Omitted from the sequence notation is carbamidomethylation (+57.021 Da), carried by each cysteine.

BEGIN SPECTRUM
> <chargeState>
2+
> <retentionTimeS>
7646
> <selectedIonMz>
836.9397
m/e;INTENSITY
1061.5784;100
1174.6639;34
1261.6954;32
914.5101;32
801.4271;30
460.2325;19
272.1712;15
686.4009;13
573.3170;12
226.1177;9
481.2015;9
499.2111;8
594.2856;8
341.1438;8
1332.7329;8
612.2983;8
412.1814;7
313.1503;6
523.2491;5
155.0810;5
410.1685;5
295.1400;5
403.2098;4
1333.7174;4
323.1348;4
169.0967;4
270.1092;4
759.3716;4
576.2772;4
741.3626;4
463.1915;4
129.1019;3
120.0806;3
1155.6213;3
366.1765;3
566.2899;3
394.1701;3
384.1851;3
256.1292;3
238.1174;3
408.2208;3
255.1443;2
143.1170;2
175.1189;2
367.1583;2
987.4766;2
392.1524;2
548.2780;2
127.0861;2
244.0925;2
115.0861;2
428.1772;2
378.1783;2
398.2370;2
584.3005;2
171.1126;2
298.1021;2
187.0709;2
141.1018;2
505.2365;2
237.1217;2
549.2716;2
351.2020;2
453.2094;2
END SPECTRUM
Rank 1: ADGPASIFIDIIGMPR, probability 0.99
Chemical formula: C75H121N19O22S
Mass error: -0.3 ppm
Share of listed intensity explained: 86%
Bonds covered: 14 of 15
Protein match: Uncharacterized protein (RL1150, Q1MK61)
Position in protein: 156-171
Precursor neutral mass: 1671.865 Da
Order not fixed by the main ion series: A1-D2
Peaks accounted for: {"y9": 1061.5784, "y10": 1174.6639, "y11": 1261.6954, "y8": 914.5101, "y7": 801.4271, "y4": 460.2325, "y2": 272.1712, "y6": 686.4009, "y5": 573.3170, "GPA internal": 226.1177, "b6-H2O": 481.2015, "b6": 499.2111, "b7-H2O": 594.2856, "b4": 341.1438, "y12": 1332.7329, "b7": 612.2983, "b5": 412.1814, "a4": 313.1503, "GP internal": 155.0810, "y3": 403.2098, "b4-H2O": 323.1348, "PA internal": 169.0967, "DGP internal": 270.1092, "b8": 759.3716, "b8-H2O": 741.3626, "imm F": 120.0806, "b5-H2O": 394.1701, "a5": 384.1851, "PAS internal": 256.1292, "PAS-H2O internal": 238.1174, "y2-NH3": 255.1443, "IG-CO internal": 143.1170, "y1": 175.1189, "b10": 987.4766, "GP-CO internal": 127.0861, "b3": 244.0925, "a7": 584.3005, "IG internal": 171.1126, "b2": 187.0709, "PA-CO internal": 141.1018}

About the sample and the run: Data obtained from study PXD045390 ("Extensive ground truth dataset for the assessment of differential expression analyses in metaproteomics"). Enzyme used for proteolysis: trypsin. The instrument was Orbitrap Exploris 480, and the fragmentation method was HCD.